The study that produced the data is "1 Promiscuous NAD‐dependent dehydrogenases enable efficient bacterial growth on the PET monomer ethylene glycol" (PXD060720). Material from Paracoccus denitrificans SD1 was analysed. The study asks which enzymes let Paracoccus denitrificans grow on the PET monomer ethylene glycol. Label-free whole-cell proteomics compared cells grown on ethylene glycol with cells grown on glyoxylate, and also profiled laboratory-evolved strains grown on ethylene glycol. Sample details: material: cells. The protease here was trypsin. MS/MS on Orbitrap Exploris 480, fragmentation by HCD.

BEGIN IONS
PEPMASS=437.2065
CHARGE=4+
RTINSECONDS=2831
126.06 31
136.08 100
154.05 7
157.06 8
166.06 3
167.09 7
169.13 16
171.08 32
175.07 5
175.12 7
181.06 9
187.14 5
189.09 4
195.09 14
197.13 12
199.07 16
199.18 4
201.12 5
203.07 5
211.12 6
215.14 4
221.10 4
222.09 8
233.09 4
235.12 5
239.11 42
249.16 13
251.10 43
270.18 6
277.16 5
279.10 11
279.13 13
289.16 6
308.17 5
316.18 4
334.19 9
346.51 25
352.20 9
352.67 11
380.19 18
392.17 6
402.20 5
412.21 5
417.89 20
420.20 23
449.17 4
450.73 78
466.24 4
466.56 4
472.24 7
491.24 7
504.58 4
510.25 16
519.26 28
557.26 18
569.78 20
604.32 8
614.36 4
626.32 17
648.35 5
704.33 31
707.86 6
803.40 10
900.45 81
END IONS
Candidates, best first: {"ESDYLTHPVFHMNR": "confident, 99%"}
PTMs: none
Elemental formula: C77H112N22O23S
Theoretical neutral mass: 1744.7991 Da
Precursor error: -1.3 ppm
Matched intensity: 78%
Backbone bonds with an ion: 11 of 13
Organism: Paracoccus denitrificans
Measured neutral mass: 1744.797 Da
Stretches of unproven order: E1-D3
Fragment annotation: [(136.08, "Y immonium"), (900.45, "y7+"), (450.73, "y7++"), (251.10, "int. DY-CO"), (239.11, "int. TH"), (704.33, "y5+"), (519.26, "y8++"), (346.51, "y8+++"), (420.20, "y3+"), (569.78, "y9++"), (417.89, "y10+++"), (380.19, "y9+++"), (557.26, "y4+"), (626.32, "y10++"), (169.13, "int. PV-CO"), (199.07, "b2-H2O+"), (249.16, "int. YL-CO"), (279.13, "y4++"), (197.13, "int. PV"), (279.10, "int. DY"), (352.67, "y5++"), (803.40, "y6+"), (352.20, "int. LTH"), (334.19, "int. HPV"), (472.24, "y11+++"), (175.12, "y1+"), (289.16, "y2+"), (211.12, "int. TH-CO"), (707.86, "y11++"), (203.07, "int. SD"), (187.14, "int. LT-CO"), (175.07, "int. SD-CO"), (235.12, "int. HP"), (277.16, "int. YL"), (402.20, "y6++"), (189.09, "a2+"), (215.14, "int. LT"), (221.10, "int. TH-H2O")]